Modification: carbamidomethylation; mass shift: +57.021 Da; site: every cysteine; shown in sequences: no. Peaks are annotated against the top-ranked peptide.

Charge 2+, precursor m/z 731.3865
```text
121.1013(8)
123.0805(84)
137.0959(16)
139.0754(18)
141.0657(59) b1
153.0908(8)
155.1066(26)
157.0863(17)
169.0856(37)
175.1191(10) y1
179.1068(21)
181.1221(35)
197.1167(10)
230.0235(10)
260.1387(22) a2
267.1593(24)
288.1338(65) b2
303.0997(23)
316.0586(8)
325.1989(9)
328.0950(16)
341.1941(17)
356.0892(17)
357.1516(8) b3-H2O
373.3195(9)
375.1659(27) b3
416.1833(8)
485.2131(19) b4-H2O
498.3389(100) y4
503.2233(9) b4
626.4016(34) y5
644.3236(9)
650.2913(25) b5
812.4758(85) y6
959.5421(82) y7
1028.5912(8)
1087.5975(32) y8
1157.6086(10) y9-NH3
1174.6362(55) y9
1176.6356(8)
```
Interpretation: [+43.0058]-PFSQFWQPLLR
Chance of being right: 0.99
Modifications: carbamylation on the N-terminus | Elemental formula: C71H100N18O16 | Theoretical neutral mass: 1460.7565 Da | Precursor error: +1.4 ppm | Bond coverage: 8 of 10 | Observed mass: 1460.758 Da

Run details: The analysed material came from Homo sapiens. The sample: run type: fraction series; strain: HEK293; material: cells; fraction: 08. Proteolysis: trypsin. Fragmentation | HCD.